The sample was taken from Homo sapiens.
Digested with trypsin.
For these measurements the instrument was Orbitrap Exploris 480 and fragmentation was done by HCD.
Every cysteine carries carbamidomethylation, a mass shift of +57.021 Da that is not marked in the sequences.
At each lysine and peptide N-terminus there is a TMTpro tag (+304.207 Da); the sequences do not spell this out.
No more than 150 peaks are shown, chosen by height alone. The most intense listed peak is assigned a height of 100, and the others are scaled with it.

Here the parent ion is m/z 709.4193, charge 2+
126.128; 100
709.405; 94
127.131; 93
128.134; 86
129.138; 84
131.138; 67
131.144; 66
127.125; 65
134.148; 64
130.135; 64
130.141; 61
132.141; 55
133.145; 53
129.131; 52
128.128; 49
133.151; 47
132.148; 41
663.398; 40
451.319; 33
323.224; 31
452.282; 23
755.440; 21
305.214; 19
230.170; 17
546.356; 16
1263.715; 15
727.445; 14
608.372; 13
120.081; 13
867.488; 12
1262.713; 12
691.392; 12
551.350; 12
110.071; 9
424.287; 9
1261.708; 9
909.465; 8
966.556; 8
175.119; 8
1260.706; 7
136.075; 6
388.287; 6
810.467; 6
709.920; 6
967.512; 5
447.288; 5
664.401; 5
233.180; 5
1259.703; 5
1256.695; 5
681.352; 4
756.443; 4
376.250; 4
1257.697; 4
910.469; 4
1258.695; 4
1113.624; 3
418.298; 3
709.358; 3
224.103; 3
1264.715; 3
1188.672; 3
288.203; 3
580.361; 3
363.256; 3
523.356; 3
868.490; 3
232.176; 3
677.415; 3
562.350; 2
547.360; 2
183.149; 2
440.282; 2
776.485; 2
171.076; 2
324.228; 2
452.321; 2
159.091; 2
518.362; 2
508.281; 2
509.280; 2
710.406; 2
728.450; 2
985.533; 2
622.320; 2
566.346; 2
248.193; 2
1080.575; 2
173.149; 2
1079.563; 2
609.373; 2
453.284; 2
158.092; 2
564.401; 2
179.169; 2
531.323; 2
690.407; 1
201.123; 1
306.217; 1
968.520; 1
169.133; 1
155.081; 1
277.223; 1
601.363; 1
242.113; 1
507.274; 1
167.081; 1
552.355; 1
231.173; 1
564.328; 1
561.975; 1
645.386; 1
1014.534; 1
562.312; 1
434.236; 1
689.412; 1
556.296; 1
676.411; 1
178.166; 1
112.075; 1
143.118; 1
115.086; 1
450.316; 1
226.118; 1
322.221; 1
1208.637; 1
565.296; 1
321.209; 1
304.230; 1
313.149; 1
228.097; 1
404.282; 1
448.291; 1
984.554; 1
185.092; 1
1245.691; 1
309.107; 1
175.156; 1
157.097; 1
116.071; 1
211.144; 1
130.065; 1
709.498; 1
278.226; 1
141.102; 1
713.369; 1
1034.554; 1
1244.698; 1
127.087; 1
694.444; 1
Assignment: FVGFPDK
Match confidence: 99%
Calculated mass: 1416.8262 Da
Error: -1.5 ppm
Explained intensity: 75%
From protein: Hyaluronan and proteoglycan link protein 1 (HAPLN1, P10915)
Neutral mass: 1416.824 Da
Stretches of unproven order: none
Ions assigned: y(1) +K (451.319); y(2) +D (566.346); y(3) +P (663.398); y(4) +F (810.467); y(5) +G (867.488); y(6) +V (966.556); b(1) +F (452.282); b(2) +V (551.350); b(3) +G (608.372); b(4) +F (755.440); b(6) +PD (967.512); y(3)-H2O (645.386); a(1) (424.287); a(2) (523.356); a(4) (727.445); imm(F) (120.081); intact tag (305.214); tag reporter (126.128); tag reporter (127.125); tag reporter (127.131); tag reporter (128.128); tag reporter (128.134); tag reporter (129.131); tag reporter (129.138); tag reporter (130.135); tag reporter (130.141); tag reporter (131.138); tag reporter (131.144); tag reporter (132.141); tag reporter (132.148); tag reporter (133.145); tag reporter (133.151); tag reporter (134.148); intact tag iso1 (306.217); y(1) iso1 (452.321); b(1) iso1 (453.284); b(2) iso1 (552.355); b(3) iso1 (609.373); y(3) iso1 (664.401); a(4) iso1 (728.450); b(4) iso1 (756.443); y(5) iso1 (868.490); b(6) iso1 (968.520)